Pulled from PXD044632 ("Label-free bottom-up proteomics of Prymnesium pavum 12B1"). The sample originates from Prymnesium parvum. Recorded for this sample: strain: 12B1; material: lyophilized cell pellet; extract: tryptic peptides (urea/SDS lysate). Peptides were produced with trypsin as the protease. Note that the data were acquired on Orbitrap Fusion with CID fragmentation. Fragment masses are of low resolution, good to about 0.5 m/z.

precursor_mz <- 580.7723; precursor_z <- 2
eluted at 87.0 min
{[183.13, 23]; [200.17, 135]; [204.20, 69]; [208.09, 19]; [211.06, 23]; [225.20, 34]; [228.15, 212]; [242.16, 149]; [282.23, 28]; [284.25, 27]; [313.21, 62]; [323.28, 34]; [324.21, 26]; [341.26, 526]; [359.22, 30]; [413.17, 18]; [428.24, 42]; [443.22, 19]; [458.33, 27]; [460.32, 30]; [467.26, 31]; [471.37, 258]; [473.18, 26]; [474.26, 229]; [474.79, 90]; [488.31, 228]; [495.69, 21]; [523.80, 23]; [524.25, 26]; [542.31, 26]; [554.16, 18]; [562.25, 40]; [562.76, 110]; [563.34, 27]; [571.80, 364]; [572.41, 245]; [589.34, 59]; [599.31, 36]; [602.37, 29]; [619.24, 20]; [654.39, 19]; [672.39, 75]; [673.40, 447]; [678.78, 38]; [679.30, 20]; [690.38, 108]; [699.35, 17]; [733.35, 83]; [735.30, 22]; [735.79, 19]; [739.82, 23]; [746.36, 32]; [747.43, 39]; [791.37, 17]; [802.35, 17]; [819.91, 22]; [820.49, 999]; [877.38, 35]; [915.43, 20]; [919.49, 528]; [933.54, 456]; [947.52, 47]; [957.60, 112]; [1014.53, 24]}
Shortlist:
* LQWMEYYK (prob. 0.99)
Modifications: none
Theoretical neutral mass: 1159.5372 Da
Matched intensity: 20%
Backbone bonds with an ion: 6 of 7
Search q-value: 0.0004
Protein match: PH domain-containing protein (AB1Y20_016544, A0AB34IDU8)
Organism: Prymnesium parvum
Order not shown by the fragments: none
Peak annotations:
{[183.13, 23] "?"; [200.17, 135] "?"; [204.20, 69] "?"; [208.09, 19] "?"; [211.06, 23] "?"; [225.20, 34] "b2-NH3"; [228.15, 212] "?"; [242.16, 149] "b2"; [282.23, 28] "?"; [284.25, 27] "?"; [313.21, 62] "?"; [323.28, 34] "?"; [324.21, 26] "?"; [341.26, 526] "?"; [359.22, 30] "?"; [413.17, 18] "?"; [428.24, 42] "b3"; [443.22, 19] "?"; [458.33, 27] "?"; [460.32, 30] "y6++"; [467.26, 31] "?"; [471.37, 258] "?"; [473.18, 26] "y3"; [474.26, 229] "?"; [474.79, 90] "?"; [488.31, 228] "?"; [495.69, 21] "?"; [523.80, 23] "?"; [524.25, 26] "y7++"; [542.31, 26] "b4-NH3"; [554.16, 18] "?"; [562.25, 40] "?"; [562.76, 110] "?"; [563.34, 27] "?"; [571.80, 364] "p-H2O++"; [572.41, 245] "?"; [589.34, 59] "?"; [599.31, 36] "?"; [602.37, 29] "y4"; [619.24, 20] "?"; [654.39, 19] "?"; [672.39, 75] "?"; [673.40, 447] "?"; [678.78, 38] "?"; [679.30, 20] "?"; [690.38, 108] "?"; [699.35, 17] "?"; [733.35, 83] "y5"; [735.30, 22] "?"; [735.79, 19] "?"; [739.82, 23] "?"; [746.36, 32] "?"; [747.43, 39] "?"; [791.37, 17] "?"; [802.35, 17] "?"; [819.91, 22] "?"; [820.49, 999] "?"; [877.38, 35] "?"; [915.43, 20] "?"; [919.49, 528] "y6"; [933.54, 456] "?"; [947.52, 47] "?"; [957.60, 112] "?"; [1014.53, 24] "b7"}